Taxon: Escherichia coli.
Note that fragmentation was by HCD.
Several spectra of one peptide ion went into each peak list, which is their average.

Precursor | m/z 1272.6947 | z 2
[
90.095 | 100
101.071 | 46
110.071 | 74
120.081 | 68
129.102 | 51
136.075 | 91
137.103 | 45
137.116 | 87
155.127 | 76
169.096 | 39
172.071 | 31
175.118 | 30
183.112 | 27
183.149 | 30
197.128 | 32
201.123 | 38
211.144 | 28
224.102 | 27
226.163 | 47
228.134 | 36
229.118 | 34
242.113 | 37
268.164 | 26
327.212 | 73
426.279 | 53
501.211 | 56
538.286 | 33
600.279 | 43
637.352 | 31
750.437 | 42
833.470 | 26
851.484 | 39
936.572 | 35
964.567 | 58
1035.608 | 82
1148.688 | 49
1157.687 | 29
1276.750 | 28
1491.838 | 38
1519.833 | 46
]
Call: R[+10.0083]IEEVLTLALQNEPSGMQVVTAK[+8.0142], probability 0.99
Molecular formula: C97[13C]12H188N24[15N]6O36S
Theoretical neutral mass: 2543.3748 Da
Intensity explained: 57%
Protein match: Lon protease (lon, P0A9M0)
Taxon: Escherichia coli
Assignments: y(1)-H2O+ = 137.12 | b(9)+ = 1035.61 | y(1)+ = 155.13 | y(3)+ = 327.21 | b(8)+ = 964.57 | int. PSGMQ = 501.21 | y(4)+ = 426.28 | b(10)+ = 1148.69 | y(2)+ = 226.16 | immonium Q = 101.07 | b(13)+ = 1519.83 | int. PSGMQV = 600.28 | b(6)+ = 750.44 | b(7)+ = 851.48 | a(13)+ = 1491.84 | int. PSG = 242.11 | a(8)+ = 936.57 | b(4)+ = 538.29 | b(5)+ = 637.35 | b(11)+ = 1276.75 | int. PSG-H2O = 224.10 | b(7)-H2O+ = 833.47